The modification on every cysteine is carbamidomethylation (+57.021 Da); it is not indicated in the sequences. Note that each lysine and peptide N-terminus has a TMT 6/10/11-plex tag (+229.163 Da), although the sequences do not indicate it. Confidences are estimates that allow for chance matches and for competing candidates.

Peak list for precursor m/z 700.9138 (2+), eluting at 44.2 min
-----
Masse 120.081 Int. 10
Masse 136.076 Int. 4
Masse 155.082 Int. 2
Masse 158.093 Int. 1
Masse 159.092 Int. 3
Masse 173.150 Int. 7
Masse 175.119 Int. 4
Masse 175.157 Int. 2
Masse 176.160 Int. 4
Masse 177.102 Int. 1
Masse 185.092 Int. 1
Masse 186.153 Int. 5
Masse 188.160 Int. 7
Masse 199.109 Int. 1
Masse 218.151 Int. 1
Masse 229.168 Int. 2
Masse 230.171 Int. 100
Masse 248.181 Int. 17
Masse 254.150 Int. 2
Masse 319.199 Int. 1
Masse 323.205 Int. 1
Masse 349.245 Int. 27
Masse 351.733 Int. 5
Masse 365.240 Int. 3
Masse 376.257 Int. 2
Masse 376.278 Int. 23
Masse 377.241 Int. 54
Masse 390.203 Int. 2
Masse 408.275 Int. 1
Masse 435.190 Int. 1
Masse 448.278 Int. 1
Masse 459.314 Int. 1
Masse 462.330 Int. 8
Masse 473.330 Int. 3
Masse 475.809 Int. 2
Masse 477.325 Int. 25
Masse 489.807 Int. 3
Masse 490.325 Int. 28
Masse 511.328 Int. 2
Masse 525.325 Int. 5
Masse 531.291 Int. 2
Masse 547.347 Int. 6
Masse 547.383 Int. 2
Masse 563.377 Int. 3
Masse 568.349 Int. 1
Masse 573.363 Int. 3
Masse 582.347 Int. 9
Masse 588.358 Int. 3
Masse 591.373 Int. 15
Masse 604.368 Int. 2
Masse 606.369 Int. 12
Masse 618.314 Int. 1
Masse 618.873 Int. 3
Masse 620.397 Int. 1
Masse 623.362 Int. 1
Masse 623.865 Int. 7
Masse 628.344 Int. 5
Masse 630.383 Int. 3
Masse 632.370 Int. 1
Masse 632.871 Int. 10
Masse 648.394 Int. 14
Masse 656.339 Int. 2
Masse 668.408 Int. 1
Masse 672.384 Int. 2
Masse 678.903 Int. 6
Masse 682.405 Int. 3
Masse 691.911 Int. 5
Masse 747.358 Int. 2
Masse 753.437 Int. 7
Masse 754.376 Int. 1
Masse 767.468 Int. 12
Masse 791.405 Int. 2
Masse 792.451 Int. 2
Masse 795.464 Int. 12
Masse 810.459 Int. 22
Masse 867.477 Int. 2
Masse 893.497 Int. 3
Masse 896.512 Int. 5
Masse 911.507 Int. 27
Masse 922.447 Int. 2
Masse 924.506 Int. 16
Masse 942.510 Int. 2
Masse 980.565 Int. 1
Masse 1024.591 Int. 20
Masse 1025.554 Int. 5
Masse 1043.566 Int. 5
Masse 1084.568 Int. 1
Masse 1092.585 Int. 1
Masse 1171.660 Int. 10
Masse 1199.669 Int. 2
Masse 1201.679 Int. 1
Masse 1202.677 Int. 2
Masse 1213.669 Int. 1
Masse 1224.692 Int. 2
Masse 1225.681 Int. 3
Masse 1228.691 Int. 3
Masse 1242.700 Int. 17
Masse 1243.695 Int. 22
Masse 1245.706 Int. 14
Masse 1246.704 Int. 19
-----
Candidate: FLTGFETK - very high, 99%
Elemental formula: C61[13C]8H107N11[15N]2O17
Theoretical neutral mass: 1399.8117 Da
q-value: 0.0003
Measured neutral mass: 1399.813 Da
Fragment annotation: imm F = 120.081 | cleaved tag = 230.171 | a1 = 349.245 | y1 = 376.278 | b1 = 377.241 | internal TGFE = 435.190 | y2-H2O = 459.314 | a2 = 462.330 | y2 = 477.325 | b2 = 490.325 | a3 = 563.377 | b3-H2O = 573.363 | y3-H2O = 588.358 | b3 = 591.373 | y3 = 606.369 | a4 = 620.397 | b4-H2O = 630.383 | b4 = 648.394 | parent-H2O 2+ = 691.911 | y4 = 753.437 | a5 = 767.468 | y5-H2O = 792.451 | b5 = 795.464 | y5 = 810.459 | y6-H2O = 893.497 | a6 = 896.512 | y6 = 911.507 | b6 = 924.506 | y7 = 1024.591 | b7 = 1025.554

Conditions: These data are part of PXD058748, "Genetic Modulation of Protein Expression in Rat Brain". Origin (species): Rattus norvegicus. The protease here was trypsin. Instrument and fragmentation method: Orbitrap Fusion, HCD.